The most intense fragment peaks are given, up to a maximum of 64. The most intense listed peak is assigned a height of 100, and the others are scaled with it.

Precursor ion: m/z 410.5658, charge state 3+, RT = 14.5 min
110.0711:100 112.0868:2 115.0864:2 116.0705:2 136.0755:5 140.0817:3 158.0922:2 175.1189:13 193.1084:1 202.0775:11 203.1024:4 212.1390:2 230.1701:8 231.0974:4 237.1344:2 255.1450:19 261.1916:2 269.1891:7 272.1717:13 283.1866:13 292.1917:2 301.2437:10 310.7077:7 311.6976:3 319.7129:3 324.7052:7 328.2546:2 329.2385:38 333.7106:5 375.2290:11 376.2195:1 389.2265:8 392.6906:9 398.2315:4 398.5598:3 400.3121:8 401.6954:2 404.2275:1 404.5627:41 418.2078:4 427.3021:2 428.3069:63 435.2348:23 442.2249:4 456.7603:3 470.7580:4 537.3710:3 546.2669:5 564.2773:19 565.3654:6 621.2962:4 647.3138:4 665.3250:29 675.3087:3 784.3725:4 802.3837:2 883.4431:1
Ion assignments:
175.12,y1
272.17,y2
435.23,y3
564.28,y4
665.33,y5
802.38,y6
401.70,y6²⁺
329.24,b1
428.31,b2
565.37,b3
283.19,b3²⁺
333.71,b4²⁺
398.23,b5²⁺
158.09,y1-NH3
255.15,y2-NH3
418.21,y3-NH3
546.27,y4-H2O
647.31,y5-H2O
784.37,y6-H2O
392.69,y6-H2O²⁺
883.44,y7-H2O
442.22,y7-H2O²⁺
324.71,b4-H2O²⁺
389.23,b5-H2O²⁺
470.76,b6-H2O²⁺
301.24,a1
400.31,a2
537.37,a3
404.56,precursor-H2O³⁺
203.10,internal TE-CO
231.10,internal TE
237.13,internal VH
110.07,immonium H
112.09,immonium R-NH3
136.08,immonium Y
230.17,intact tag
Assignment: (tmt)-VVHTEYPR (confidence 99%)
Monoisotopic mass: 1228.6767 Da | Precursor error: -0.9 ppm | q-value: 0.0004 | From protein: Uncharacterized protein (AOB46_01325, A0A0N0IXZ2) | Order not shown by the fragments: none

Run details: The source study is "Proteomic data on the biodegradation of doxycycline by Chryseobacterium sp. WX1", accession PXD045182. Biological source: Chryseobacterium sp. P567. Proteolysis was carried out with trypsin. The instrument was Orbitrap Exploris 480, and the fragmentation method was HCD.